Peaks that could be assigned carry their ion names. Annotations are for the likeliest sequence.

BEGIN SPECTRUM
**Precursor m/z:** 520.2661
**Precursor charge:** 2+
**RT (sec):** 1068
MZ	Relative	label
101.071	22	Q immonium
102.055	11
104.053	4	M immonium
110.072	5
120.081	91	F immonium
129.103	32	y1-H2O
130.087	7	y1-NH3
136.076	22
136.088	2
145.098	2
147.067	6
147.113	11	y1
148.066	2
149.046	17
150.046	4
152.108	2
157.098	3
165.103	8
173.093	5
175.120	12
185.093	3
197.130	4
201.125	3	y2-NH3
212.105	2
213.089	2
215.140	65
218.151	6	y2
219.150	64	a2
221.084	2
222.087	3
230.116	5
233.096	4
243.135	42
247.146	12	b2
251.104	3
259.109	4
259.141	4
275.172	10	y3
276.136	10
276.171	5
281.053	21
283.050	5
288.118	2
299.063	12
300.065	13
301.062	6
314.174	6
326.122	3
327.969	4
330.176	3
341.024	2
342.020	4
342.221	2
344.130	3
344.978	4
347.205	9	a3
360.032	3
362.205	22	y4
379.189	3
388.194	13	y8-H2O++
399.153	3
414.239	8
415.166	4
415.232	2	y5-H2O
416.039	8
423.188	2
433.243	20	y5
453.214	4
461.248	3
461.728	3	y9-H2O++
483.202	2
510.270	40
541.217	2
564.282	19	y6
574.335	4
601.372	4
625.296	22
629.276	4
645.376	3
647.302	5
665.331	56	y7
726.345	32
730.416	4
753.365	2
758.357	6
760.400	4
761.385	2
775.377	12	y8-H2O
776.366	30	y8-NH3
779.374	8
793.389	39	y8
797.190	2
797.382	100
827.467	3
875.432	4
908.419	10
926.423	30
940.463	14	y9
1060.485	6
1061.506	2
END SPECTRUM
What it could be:
#1 VFQTMASGAK (confidence 99%)
Modifications: none | Chemical formula: C45H74N12O14S | Monoisotopic mass: 1038.5168 Da | Mass error: +0.8 ppm | Share of listed intensity explained: 42% | Cleavages seen: 9 of 9 | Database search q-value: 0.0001 | Taxon: Saccharomyces cerevisiae | Measured neutral mass: 1038.518 Da | Order not fixed by the main ion series: none

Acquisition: The biological source of the sample is Saccharomyces cerevisiae. The sample: material: mitochondria; genotype: fmp40 deletion; method: Orbitrap Exploris 480, DDA positive mode. Proteins were subjected to digestion with trypsin. Fragment ions were generated by HCD.